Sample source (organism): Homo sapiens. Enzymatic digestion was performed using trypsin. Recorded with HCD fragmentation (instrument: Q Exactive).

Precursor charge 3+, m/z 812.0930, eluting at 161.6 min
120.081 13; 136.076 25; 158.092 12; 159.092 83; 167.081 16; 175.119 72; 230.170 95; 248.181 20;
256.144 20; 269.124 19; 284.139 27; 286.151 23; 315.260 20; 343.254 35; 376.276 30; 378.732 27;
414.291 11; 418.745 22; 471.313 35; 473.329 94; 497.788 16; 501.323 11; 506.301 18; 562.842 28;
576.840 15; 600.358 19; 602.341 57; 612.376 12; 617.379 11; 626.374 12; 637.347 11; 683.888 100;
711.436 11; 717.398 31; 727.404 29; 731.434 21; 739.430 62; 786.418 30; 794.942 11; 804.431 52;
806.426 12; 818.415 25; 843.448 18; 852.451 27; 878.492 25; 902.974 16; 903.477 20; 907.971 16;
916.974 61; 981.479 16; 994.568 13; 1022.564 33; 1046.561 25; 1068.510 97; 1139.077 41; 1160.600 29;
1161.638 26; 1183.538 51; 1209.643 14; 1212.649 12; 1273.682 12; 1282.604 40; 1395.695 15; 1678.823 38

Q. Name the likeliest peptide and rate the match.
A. (+229.16)-LQERPWLVDSYSEWLQR (confidence 99%)

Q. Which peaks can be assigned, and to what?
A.
136.076 → immonium Y
158.092 → y1-NH3
159.092 → immonium W
175.119 → y1
230.170 → tag ion
256.144 → int. PW-CO
284.139 → int. PW
286.151 → y2-NH3
315.260 → a1
343.254 → b1
378.732 → b4^2
418.745 → b5-NH3^2
471.313 → b2
576.840 → b7^2
600.358 → b3
602.341 → y4
626.374 → b8^2
683.888 → b9^2
727.404 → b10^2
739.430 → b4-NH3
806.426 → precursor-NH3^3
818.415 → y6
843.448 → b12-H2O^2
852.451 → b12^2
907.971 → b13-H2O^2
916.974 → b13^2
981.479 → y7
1022.564 → b6-NH3
1068.510 → y8
1183.538 → y9
1282.604 → y10
1395.695 → y11
1678.823 → y13

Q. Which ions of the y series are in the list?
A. y1, y4, y6, y7, y8, y9, y10, y11 and y13.

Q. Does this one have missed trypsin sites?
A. No.

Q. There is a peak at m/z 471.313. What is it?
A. That peak, m/z 471.313, is b2: the first 2 residues (LQ), charge 1+.

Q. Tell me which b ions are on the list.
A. b1, b2, b3, b4, b7, b8, b9, b10, b12 and b13.